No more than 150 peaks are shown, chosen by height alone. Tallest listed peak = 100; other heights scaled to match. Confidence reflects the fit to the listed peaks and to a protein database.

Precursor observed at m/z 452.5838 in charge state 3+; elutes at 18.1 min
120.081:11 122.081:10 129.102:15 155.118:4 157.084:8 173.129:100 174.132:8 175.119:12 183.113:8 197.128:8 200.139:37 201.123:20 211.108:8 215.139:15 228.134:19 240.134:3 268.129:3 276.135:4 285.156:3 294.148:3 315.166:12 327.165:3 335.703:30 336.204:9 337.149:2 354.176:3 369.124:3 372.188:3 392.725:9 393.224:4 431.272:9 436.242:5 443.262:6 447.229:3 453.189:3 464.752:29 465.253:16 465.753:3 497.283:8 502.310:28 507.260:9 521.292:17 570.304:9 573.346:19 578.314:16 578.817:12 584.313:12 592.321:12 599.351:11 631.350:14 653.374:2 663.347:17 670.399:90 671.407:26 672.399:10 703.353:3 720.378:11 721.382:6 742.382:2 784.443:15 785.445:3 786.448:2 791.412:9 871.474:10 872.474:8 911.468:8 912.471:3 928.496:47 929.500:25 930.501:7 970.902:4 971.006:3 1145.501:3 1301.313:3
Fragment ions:
  175.12 y1 +R
  431.27 y3 +QK
  502.31 y4 +A
  573.35 y5 +A
  670.40 y6 +P
  335.70 y6++
  784.44 y7 +N
  392.73 y7++
  871.47 y8 +S
  436.24 y8++
  928.50 y9 +G
  464.75 y9++
  521.29 y10++ +L
  578.31 y11++ +N
  201.12 b2 +SL
  315.17 b3 +N
  653.37 y6-NH3
  911.47 y9-NH3
  183.11 b2-H2O
  173.13 a2
  200.14 int(LN-CO)
  228.13 int(LN)
  240.13 int(PAA)
  285.16 int(NLG)
  354.18 int(NPAA)
  372.19 int(NLGS)
  174.13 a2 M+1
  336.20 y6++ M+1
  465.25 y9++ M+1
  465.75 y9++ M+2
  578.82 y11++ M+1
  671.41 y6 M+1
  785.45 y7 M+1
  786.45 y7 M+2
  872.47 y8 M+1
  912.47 y9-NH3 M+1
  929.50 y9 M+1
  930.50 y9 M+2
Best match: SLNLGSNPAAQKR
Confidence: 99%
Modifications: none; Elemental formula: C56H98N20O19; Calculated mass: 1354.7317 Da; Mass error: -1.6 ppm; Backbone bonds with an ion: 10 of 12; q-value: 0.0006; From protein: Uncharacterized protein (SS50377_14761, V6LLV6); Protein positions: 133-145; Order taken from the database: S1-L2, Q11-K12
Probable second peptide in the scan: LAQAQFAR, charge 2, m/z 452.75; its peaks: y3 393.22, y5 592.32, y6 720.38, y7 791.41

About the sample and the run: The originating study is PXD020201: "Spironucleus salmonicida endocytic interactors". The sample was sourced from Spironucleus salmonicida. Sample conditions: extract: native anti-HA co-immunoprecipitation eluate. Enzyme: trypsin. Note that the instrument was Orbitrap Fusion Lumos.